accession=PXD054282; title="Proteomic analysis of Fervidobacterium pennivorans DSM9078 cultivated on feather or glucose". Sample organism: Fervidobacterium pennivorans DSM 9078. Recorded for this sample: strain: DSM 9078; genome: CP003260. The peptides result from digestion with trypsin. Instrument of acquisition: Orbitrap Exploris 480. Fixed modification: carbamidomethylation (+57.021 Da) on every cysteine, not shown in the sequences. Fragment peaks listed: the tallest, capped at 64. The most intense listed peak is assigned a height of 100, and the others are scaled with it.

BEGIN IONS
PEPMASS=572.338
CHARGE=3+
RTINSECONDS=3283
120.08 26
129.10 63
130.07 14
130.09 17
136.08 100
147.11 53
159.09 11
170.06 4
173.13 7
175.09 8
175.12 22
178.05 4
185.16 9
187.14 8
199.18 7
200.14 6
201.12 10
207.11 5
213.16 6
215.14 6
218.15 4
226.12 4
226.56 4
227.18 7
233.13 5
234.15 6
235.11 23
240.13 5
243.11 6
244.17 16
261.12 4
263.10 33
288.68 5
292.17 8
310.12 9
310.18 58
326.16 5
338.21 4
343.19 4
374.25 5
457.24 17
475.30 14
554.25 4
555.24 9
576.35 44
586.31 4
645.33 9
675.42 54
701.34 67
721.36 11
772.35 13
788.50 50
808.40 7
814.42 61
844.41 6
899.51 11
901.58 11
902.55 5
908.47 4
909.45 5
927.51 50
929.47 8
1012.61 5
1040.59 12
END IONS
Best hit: RIQGMDIIIVTTAKR - near certain
Modifications: none
Elemental formula: C74H135N23O21S
Backbone bonds with an ion: 9 of 14
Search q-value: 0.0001
Stretches of unproven order: R1-M5, A13-K14
Annotation: 175.12 [y1]; 288.68 [y5^2+]; 338.21 [y6^2+]; 374.25 [y3]; 475.30 [y4]; 576.35 [y5]; 586.31 [b5]; 675.42 [y6]; 701.34 [b6]; 788.50 [y7]; 814.42 [b7]; 899.51 [a8]; 901.58 [y8]; 927.51 [b8]; 1040.59 [b9]